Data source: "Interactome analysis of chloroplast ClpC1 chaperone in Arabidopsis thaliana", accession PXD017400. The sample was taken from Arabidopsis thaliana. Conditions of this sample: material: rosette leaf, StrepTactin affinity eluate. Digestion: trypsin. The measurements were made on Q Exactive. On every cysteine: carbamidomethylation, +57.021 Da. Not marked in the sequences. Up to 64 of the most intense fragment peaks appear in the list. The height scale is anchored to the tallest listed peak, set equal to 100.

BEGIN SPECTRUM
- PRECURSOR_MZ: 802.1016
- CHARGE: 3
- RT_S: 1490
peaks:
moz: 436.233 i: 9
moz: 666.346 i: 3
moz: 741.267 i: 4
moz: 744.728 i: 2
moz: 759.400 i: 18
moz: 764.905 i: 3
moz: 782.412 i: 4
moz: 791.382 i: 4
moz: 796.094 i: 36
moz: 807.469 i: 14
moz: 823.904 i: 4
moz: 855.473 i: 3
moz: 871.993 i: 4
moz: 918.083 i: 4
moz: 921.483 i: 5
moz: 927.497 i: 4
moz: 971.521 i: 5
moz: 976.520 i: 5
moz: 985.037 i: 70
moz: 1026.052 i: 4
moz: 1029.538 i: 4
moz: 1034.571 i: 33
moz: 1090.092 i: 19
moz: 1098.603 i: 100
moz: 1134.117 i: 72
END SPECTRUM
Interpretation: HAQVPEEARELEKELRQITK
How sure: 90%
Other possibilities: none found
Chemical formula: C103H174N32O34
Monoisotopic mass: 2403.2870 Da
Error: -1.7 ppm
Cleavages seen: 8 of 19
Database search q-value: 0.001
Species: Arabidopsis thaliana
Order not fixed by the main ion series: P5-E6, A8-K13, L15-K20
Assigned peaks:
| m/z | ion |
|---|---|
| 1098.603 | y18^2 |
| 1134.117 | y19^2 |
| 985.037 | y16^2 |
| 796.094 | p-H2O^3 |
| 1034.571 | y17^2 |
| 1090.092 | y18-NH3^2 |
| 759.400 | b13^2 |
| 807.469 | y13^2 |
| 436.233 | b4 |
| 976.520 | y16-NH3^2 |
| 927.497 | y15-H2O^2 |
| 823.904 | b14^2 |
| 871.993 | y14^2 |
| 1026.052 | y17-NH3^2 |